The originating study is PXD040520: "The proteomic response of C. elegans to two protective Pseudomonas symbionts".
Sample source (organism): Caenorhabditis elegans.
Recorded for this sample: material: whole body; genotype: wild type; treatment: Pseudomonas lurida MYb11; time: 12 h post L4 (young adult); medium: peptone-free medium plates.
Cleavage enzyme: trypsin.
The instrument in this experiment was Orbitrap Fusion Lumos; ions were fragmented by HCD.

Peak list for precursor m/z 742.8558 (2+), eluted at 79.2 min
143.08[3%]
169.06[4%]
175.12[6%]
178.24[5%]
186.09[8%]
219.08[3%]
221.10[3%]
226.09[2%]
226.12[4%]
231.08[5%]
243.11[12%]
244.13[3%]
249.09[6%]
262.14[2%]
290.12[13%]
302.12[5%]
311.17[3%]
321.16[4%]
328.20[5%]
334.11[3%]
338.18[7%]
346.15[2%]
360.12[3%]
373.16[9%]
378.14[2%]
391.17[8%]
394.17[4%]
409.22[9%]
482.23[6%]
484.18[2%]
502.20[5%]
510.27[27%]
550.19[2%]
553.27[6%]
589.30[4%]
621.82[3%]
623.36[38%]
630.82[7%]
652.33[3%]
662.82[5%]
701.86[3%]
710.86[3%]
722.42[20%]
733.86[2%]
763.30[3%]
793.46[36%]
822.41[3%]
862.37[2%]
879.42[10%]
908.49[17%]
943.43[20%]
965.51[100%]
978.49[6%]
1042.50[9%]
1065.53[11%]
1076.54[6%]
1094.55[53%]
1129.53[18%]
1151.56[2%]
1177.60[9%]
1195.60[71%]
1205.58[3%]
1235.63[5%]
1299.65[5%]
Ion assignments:
- y1, 175.12
- y2, 338.18
- y3, 409.22
- y4, 510.27
- y5, 623.36
- y6, 722.42
- y7, 793.46
- y8, 908.49
- y9, 965.51
- y10, 1094.55
- y11, 1195.60
- b2, 143.08
- b3, 290.12
- b4, 391.17
- b8, 763.30
- b9, 862.37
- y2-NH3, 321.16
- y10-H2O, 1076.54
- y11-H2O, 1177.60
- y11-H2O^2+, 589.30
- y12-H2O^2+, 662.82
- b3-CH4SO, 226.12
- b4-H2O, 373.16
- b5-H2O, 502.20
- b12-H2O, 1129.53
- prec-CH4SO^2+, 710.86
- prec-H2O^2+, 733.86
- internal AM[Oxidation], 219.08
- internal M[Oxidation]T-CO, 221.10
- internal M[Oxidation]T-H2O, 231.08
- internal M[Oxidation]T, 249.09
- internal M[Oxidation]TE, 378.14
Ranking:
- AAM[Oxidation]TEGDAVITAYR (99%)
Modified residues: oxidation on M3 | Elemental formula: C62H101N17O23S | Backbone bonds with an ion: 12 of 13 | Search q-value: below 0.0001 | Source protein: Probable pyruvate dehydrogenase E1 component subunit alpha, mitochondrial (pdha-1, P52899) | Organism: Caenorhabditis elegans | Measured neutral mass: 1483.697 Da | Order not shown by the fragments: none